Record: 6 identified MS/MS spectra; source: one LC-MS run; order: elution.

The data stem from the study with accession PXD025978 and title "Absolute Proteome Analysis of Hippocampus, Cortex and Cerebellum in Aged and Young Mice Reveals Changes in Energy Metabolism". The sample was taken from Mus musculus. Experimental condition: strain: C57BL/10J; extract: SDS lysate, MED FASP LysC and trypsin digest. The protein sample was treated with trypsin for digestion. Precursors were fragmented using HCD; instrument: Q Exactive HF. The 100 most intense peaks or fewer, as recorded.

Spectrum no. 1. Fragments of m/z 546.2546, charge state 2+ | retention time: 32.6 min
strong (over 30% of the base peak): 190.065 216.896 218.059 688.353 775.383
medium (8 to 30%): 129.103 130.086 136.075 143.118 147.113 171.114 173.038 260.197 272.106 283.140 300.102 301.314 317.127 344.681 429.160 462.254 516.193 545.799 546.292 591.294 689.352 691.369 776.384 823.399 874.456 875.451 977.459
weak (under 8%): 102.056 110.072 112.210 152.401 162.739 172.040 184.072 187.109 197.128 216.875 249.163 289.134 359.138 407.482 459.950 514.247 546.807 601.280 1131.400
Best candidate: NCVSPESDIK (prob. 0.99)
Mods: none; Theoretical neutral mass: 1090.4965 Da; Intensity explained: 57%; Bond coverage: 8 of 9
Fragment assignments: 147.113 = y1 +K | 260.197 = y2 +I | 462.254 = y4 +SD | 591.294 = y5 +E | 688.353 = y6 +P | 344.681 = y6++ | 775.383 = y7 +S | 874.456 = y8 +V | 977.459 = y9 +C | 218.059 = b2 +NC | 317.127 = b3 +V | 129.103 = y1-H2O | 130.086 = y1-NH3 | 300.102 = b3-NH3 | 190.065 = a2 | 289.134 = a3 | 187.109 = VS internal | 429.160 = PESD internal | 102.056 = imm E | 689.352 = y6 13C | 776.384 = y7 13C

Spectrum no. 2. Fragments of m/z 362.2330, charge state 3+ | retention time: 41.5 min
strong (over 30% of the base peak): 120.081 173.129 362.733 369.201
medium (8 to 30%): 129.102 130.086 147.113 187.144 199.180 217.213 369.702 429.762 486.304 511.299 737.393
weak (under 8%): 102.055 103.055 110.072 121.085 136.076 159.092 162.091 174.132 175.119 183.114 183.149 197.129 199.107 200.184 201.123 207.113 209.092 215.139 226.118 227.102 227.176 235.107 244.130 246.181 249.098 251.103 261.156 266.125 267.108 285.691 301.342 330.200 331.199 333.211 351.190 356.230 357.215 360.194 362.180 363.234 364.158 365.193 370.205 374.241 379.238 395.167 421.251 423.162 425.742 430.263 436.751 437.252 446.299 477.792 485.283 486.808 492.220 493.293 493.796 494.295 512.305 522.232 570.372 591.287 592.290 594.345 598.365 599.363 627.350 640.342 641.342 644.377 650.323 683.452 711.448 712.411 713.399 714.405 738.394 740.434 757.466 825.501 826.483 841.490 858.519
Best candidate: IITIRNINK (prob. 0.99)
Mods: none; Theoretical neutral mass: 1083.6764 Da; Intensity explained: 20%; Bond coverage: 6 of 8
Fragment assignments: 147.113 = y1 +K | 261.156 = y2 +N | 374.241 = y3 +I | 757.466 = y6 +IRN | 379.238 = y6++ | 858.519 = y7 +T | 429.762 = y7++ | 486.304 = y8++ +I | 227.176 = b2 +II | 711.448 = b6 | 356.230 = b6++ | 129.102 = y1-H2O | 130.086 = y1-NH3 | 244.130 = y2-NH3 | 357.215 = y3-NH3 | 740.434 = y6-NH3 | 841.490 = y7-NH3 | 421.251 = y7-NH3++ | 477.792 = y8-NH3++ | 199.180 = a2 | 683.452 = a6 | 200.184 = a2 13C | 430.263 = y7++ 13C | 486.808 = y8++ 13C

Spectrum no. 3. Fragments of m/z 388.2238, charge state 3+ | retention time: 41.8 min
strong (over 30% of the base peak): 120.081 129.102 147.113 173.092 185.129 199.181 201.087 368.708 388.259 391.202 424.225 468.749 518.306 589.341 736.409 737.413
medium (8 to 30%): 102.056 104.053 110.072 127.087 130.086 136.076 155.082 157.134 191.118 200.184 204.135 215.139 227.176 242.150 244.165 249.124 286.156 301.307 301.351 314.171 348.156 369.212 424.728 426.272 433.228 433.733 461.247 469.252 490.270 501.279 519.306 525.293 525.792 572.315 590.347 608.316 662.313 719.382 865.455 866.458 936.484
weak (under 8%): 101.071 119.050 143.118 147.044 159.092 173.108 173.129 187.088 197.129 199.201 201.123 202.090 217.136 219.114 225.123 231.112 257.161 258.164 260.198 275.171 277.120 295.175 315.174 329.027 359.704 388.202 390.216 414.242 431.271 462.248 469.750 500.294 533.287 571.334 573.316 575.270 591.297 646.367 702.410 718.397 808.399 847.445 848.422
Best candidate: LLAEFASRQK (prob. 0.99)
Mods: none; Theoretical neutral mass: 1161.6506 Da; Intensity explained: 75%; Bond coverage: 9 of 9
Fragment assignments: 147.113 = y1 +K | 275.171 = y2 +Q | 431.271 = y3 +R | 518.306 = y4 +S | 589.341 = y5 +A | 295.175 = y5++ | 736.409 = y6 +F | 368.708 = y6++ | 865.455 = y7 +E | 433.228 = y7++ | 936.484 = y8 +A | 468.749 = y8++ | 525.293 = y9++ +L | 227.176 = b2 +LL | 129.102 = y1-H2O | 130.086 = y1-NH3 | 257.161 = y2-H2O | 414.242 = y3-NH3 | 500.294 = y4-H2O | 501.279 = y4-NH3 | 571.334 = y5-H2O | 572.315 = y5-NH3 | 718.397 = y6-H2O | 719.382 = y6-NH3 | 359.704 = y6-H2O++ | 847.445 = y7-H2O | 848.422 = y7-NH3 | 424.225 = y7-H2O++ | 199.181 = a2 | 157.134 = LA-CO internal | 173.092 = AE-CO internal | 185.129 = LA internal | 191.118 = FA-CO internal | 201.087 = AE internal | 219.114 = FA internal | 249.124 = EF-CO internal | 277.120 = EF internal | 314.171 = LAE internal | 348.156 = AEF internal | 462.248 = FASR internal | 101.071 = imm Q | 102.056 = imm E | 120.081 = imm F | 200.184 = a2 13C | 202.090 = AE internal 13C | 315.174 = LAE internal 13C | 369.212 = y6++ 13C | 424.728 = y7-H2O++ 13C | 433.733 = y7++ 13C | 469.252 = y8++ 13C | 469.750 = y8++ 13C2 | 519.306 = y4 13C | 525.792 = y9++ 13C | 573.316 = y5-NH3 13C | 590.347 = y5 13C | 737.413 = y6 13C | 866.458 = y7 13C

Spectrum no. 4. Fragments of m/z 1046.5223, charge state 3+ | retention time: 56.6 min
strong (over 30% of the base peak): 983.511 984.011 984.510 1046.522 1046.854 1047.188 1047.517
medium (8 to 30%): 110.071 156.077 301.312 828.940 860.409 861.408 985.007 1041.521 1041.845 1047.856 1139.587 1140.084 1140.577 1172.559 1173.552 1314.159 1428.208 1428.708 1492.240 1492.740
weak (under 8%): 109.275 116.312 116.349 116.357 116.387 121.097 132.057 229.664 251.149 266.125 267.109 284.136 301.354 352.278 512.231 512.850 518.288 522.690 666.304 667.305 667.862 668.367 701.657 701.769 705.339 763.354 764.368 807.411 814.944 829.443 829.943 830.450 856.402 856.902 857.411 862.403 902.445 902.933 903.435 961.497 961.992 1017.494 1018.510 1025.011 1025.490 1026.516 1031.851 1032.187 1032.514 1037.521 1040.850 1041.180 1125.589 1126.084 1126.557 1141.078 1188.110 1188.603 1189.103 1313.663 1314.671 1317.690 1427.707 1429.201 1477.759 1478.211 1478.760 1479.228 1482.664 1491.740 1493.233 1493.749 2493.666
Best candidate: GRRPTTPAPTPTTPPQPPDPSQPPPGPMQH (prob. 0.90)
Mods: none; Theoretical neutral mass: 3136.5513 Da; Intensity explained: 83%; Bond coverage: 10 of 29
Fragment assignments: 156.077 = y1 +H | 284.136 = y2 +Q | 512.231 = y4 +PM | 666.304 = y6 +PG | 763.354 = y7 +P | 860.409 = y8 +P | 1172.559 = y11 +PSQ | 518.288 = b10++ | 667.862 = b13++ +PTT | 828.940 = b16++ +PPQ | 983.511 = b19++ +PPD | 1139.587 = b22++ +PSQ | 1188.110 = b23++ +P | 1313.663 = b26++ +PPG | 1427.707 = b28++ +PM | 1491.740 = b29++ +Q | 266.125 = y2-H2O | 267.109 = y2-NH3 | 1317.690 = b13-NH3 | 1040.850 = precursor-NH3+++ | 1046.522 = precursor+++ | 110.071 = imm H | 667.305 = y6 13C | 668.367 = b13++ 13C | 829.443 = b16++ 13C | 829.943 = b16++ 13C2 | 830.450 = b16++ 13C3 | 861.408 = y8 13C | 984.011 = b19++ 13C | 984.510 = b19++ 13C2 | 985.007 = b19++ 13C3 | 1041.180 = precursor-NH3+++ 13C | 1041.521 = precursor-NH3+++ 13C2 | 1046.854 = precursor+++ 13C | 1047.188 = precursor+++ 13C2 | 1047.517 = precursor+++ 13C3 | 1140.084 = b22++ 13C | 1140.577 = b22++ 13C2 | 1141.078 = b22++ 13C3 | 1173.552 = y11 13C | 1188.603 = b23++ 13C | 1189.103 = b23++ 13C2 | 1314.159 = b26++ 13C | 1314.671 = b26++ 13C2 | 1428.208 = b28++ 13C | 1428.708 = b28++ 13C2 | 1429.201 = b28++ 13C3 | 1492.240 = b29++ 13C | 1492.740 = b29++ 13C2 | 1493.233 = b29++ 13C3

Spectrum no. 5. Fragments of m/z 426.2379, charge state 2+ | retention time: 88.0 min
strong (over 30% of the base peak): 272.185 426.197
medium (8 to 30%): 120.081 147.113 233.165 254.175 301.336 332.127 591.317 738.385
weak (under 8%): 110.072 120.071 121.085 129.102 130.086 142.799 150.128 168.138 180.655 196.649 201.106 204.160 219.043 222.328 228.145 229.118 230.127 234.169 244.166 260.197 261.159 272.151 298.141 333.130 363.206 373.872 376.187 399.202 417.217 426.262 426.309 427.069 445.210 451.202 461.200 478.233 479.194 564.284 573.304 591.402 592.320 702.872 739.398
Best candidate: LFLDCLK (prob. 0.99)
Mods: none; Theoretical neutral mass: 850.4623 Da; Intensity explained: 45%; Bond coverage: 6 of 6
Fragment assignments: 147.113 = y1 +K | 260.197 = y2 +L | 363.206 = y3 +C | 478.233 = y4 +D | 591.317 = y5 +L | 738.385 = y6 +F | 261.159 = b2 +LF | 129.102 = y1-H2O | 130.086 = y1-NH3 | 573.304 = y5-H2O | 233.165 = a2 | 219.043 = DC internal | 229.118 = LD internal | 332.127 = LDC internal | 376.187 = FLD internal | 445.210 = LDCL internal | 479.194 = FLDC internal | 120.081 = imm F | 121.085 = imm F 13C | 234.169 = a2 13C | 333.130 = LDC internal 13C | 592.320 = y5 13C

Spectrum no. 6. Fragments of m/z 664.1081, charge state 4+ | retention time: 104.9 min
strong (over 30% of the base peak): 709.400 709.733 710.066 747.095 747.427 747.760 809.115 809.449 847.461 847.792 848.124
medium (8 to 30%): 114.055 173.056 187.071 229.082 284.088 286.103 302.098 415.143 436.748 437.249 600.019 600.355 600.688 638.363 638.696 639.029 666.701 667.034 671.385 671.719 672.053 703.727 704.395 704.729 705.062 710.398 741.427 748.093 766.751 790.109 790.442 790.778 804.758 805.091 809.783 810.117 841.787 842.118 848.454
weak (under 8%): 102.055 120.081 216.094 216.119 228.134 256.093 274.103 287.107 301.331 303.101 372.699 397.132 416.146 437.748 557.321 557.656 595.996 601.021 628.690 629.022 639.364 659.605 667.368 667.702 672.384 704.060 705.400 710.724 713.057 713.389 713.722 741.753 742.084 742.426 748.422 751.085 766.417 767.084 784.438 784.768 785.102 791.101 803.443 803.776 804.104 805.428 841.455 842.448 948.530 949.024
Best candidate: [Acetyl]-ADGELNVDSLITRLLEVRGCRPGK (prob. 0.90)
Mods: acetylation on the N-terminus; Theoretical neutral mass: 2652.4017 Da; Intensity explained: 79%; Bond coverage: 9 of 23
Fragment assignments: 436.748 = y8++ | 600.019 = y16+++ | 638.363 = y17+++ +D | 671.385 = y18+++ +V | 709.400 = y19+++ +N | 747.095 = y20+++ +L | 790.109 = y21+++ +E | 809.115 = y22+++ +G | 847.461 = y23+++ +D | 114.055 = b1 +[Acetyl]-A | 229.082 = b2 +D | 286.103 = b3 +G | 415.143 = b4 +E | 948.530 = y17-NH3++ | 397.132 = b4-H2O | 659.605 = precursor-H2O++++ | 173.056 = DG internal | 187.071 = GE internal | 228.134 = LN internal | 284.088 = DGE-H2O internal | 302.098 = DGE internal | 102.055 = imm E | 287.107 = b3 13C | 303.101 = DGE internal 13C | 416.146 = b4 13C | 437.249 = y8++ 13C | 437.748 = y8++ 13C2 | 600.355 = y16+++ 13C | 600.688 = y16+++ 13C2 | 601.021 = y16+++ 13C3 | 638.696 = y17+++ 13C | 639.029 = y17+++ 13C2 | 639.364 = y17+++ 13C3 | 671.719 = y18+++ 13C | 672.053 = y18+++ 13C2 | 672.384 = y18+++ 13C3 | 709.733 = y19+++ 13C | 710.066 = y19+++ 13C2 | 710.398 = y19+++ 13C3 | 747.427 = y20+++ 13C | 747.760 = y20+++ 13C2 | 748.093 = y20+++ 13C3 | 790.442 = y21+++ 13C | 790.778 = y21+++ 13C2 | 809.449 = y22+++ 13C | 809.783 = y22+++ 13C2 | 810.117 = y22+++ 13C3 | 847.792 = y23+++ 13C | 848.124 = y23+++ 13C2 | 848.454 = y23+++ 13C3 | 949.024 = y17-NH3++ 13C